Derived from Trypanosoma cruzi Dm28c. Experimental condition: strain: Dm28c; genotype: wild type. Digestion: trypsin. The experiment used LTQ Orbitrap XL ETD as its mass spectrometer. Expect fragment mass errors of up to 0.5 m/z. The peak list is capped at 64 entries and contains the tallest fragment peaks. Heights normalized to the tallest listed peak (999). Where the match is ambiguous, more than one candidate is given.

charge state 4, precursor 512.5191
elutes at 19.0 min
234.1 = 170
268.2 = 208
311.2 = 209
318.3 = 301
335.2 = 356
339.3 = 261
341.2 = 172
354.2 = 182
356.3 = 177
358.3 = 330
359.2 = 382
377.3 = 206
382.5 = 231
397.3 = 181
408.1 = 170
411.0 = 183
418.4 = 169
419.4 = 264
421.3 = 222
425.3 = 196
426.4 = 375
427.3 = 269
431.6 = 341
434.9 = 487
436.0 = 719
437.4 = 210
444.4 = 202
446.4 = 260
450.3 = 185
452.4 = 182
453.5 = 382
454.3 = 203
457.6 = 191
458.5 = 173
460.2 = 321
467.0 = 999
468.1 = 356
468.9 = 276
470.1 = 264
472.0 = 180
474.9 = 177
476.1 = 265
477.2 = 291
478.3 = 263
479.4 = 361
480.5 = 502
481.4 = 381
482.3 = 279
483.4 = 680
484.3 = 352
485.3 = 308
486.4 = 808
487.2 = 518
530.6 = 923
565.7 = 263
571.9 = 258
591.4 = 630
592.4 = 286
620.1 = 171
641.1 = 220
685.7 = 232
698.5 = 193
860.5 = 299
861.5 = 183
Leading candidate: [-17.0265]-QPRPEPTAKPAAANKGDTSK
Match confidence: 99%
Could also be: none close
PTMs: cyclisation to pyroglutamate on the N-terminus
Calculated mass: 2046.0494 Da
Error: -1.0 ppm
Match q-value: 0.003
Protein: Cytoskeleton-associated protein CAP5.5 (TCDM_05540, V5DES7)
Protein's organism: Trypanosoma cruzi
Measured neutral mass: 2046.047 Da
Residues the ladder does not order: Q1-E5, P6-A8, P10-G16, S19-K20
Fragment annotation: y11++ (530.6), b5 (591.4), y3 (335.2), b8 (860.5), b5 iso1 (592.4), y4 (450.3), b8 iso1 (861.5), y2 (234.1)